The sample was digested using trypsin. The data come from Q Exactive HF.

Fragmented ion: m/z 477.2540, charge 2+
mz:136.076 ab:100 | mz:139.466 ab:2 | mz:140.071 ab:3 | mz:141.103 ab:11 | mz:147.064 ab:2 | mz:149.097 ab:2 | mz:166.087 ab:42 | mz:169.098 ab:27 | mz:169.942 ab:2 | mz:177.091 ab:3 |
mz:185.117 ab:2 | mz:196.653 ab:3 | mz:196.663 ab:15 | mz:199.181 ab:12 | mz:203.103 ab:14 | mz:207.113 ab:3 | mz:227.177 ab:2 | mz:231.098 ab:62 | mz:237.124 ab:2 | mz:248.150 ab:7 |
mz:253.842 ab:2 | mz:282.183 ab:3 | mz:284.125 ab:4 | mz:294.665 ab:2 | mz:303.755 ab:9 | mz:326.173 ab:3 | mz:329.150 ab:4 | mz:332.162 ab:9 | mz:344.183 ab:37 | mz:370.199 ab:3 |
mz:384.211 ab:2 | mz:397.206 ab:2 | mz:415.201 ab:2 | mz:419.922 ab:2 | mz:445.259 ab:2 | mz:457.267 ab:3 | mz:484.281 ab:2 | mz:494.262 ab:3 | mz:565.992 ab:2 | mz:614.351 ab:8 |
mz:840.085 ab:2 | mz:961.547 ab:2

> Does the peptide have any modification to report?
Nope.

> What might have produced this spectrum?
1. TELIPAYF	confident, 98%

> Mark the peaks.
136.076 immonium Y; 141.103 PA-CO internal; 166.087 y1; 169.098 PA internal; 199.181 LI-CO internal; 203.103 a2; 227.177 LI internal; 231.098 b2; 282.183 IPA internal; 326.173 b3-H2O; 329.150 y2; 332.162 PAY internal; 344.183 b3; 457.267 b4